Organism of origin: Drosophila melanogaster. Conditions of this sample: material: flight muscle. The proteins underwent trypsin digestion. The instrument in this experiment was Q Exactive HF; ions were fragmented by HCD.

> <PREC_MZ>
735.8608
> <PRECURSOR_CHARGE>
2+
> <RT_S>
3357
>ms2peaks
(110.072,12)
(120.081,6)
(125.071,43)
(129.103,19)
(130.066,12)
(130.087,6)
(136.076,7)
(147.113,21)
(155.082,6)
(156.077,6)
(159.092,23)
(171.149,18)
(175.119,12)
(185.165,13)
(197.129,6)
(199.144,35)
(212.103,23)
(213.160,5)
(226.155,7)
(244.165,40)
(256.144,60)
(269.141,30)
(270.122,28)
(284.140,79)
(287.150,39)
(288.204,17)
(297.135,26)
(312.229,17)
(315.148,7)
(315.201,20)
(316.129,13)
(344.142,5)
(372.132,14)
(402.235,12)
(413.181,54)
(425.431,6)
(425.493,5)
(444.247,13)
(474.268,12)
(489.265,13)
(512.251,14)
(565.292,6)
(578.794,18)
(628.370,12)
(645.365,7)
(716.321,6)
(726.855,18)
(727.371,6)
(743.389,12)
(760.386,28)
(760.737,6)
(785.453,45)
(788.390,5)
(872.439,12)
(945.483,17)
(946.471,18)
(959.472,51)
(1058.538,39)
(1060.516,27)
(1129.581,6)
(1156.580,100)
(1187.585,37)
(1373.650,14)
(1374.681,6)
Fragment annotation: 1156.580 y10, 785.453 y7, 287.150 a2, 297.135 b2-H2O, 159.092 imm W, 578.794 y10^2, 726.855 parent-H2O^2, 945.483 y8, 288.204 y2, 372.132 int PNC[+57.0215], 175.119 y1, 474.268 y4, 315.148 b2
Proposed sequence: QWPNC[+57.0215]PTIGEIR
Est. probability: 0.90
Could also be: none
Modifications: carbamidomethylation on C5
Molecular formula: C64H99N19O19S
Theoretical neutral mass: 1469.7085 Da
Mass error: -1.0 ppm
Intensity explained: 27%
Source protein: Cathepsin B, isoform A (CtsB, Q9VY87)
Position in protein: 96-107
Organism: Drosophila melanogaster
Measured neutral mass: 1469.707 Da
Order taken from the database: Q1-W2, P3-N4, P6-I8, G9-E10
Probably mixed in: PWEVSEDALEAPK, 2+, precursor 735.86. Ions: 147.113 y1, 244.165 y2, 284.140 b2, 315.201 y3, 413.181 b3, 444.247 y4, 512.251 b4, 628.370 y6, 872.439 y8, 959.472 y9, 1058.538 y10, 1187.585 y11